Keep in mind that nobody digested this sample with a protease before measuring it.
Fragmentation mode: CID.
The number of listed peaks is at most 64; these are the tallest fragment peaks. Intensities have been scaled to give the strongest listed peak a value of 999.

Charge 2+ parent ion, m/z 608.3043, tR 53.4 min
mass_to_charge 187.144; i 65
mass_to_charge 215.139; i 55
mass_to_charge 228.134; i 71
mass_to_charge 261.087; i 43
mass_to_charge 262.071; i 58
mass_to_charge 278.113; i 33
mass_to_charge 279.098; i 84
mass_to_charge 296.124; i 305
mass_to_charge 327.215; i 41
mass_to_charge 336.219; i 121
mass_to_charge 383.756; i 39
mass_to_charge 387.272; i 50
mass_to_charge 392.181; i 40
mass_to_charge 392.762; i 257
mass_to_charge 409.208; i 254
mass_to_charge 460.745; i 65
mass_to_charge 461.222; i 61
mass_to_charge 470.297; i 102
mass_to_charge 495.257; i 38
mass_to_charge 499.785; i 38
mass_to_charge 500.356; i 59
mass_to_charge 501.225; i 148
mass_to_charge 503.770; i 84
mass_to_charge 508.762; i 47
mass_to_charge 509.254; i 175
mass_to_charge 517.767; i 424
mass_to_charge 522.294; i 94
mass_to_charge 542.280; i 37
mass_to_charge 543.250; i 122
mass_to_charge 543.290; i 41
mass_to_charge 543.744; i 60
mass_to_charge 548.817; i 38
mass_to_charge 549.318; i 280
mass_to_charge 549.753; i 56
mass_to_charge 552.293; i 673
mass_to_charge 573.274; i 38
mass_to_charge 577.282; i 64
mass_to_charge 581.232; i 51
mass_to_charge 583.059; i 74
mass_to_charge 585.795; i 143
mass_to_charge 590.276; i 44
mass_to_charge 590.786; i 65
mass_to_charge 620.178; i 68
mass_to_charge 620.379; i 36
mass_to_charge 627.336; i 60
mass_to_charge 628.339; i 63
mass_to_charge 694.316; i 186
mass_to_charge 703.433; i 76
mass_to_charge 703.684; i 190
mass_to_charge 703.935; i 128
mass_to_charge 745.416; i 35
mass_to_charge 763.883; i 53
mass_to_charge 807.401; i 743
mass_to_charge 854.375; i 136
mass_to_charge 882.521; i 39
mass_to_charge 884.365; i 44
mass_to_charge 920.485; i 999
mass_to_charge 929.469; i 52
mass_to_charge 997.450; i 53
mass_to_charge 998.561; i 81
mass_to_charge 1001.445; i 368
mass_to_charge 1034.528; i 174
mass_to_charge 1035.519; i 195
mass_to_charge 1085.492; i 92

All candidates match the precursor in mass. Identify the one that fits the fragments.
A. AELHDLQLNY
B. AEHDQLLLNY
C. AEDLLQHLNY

Answer: B, AEHDQLLLNY.

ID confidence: 99%
Peaks accounted for: 228.134 = LN internal; 278.113 = y2-H2O; 279.098 = y2-NH3; 296.124 = y2; 392.181 = y3-NH3; 409.208 = y3; 460.745 = b8++; 508.762 = b9-H2O++; 509.254 = b9-NH3++; 517.767 = b9++; 522.294 = y4; 581.232 = b5; 694.316 = b6; 807.401 = b7; 920.485 = b8; 1034.528 = b9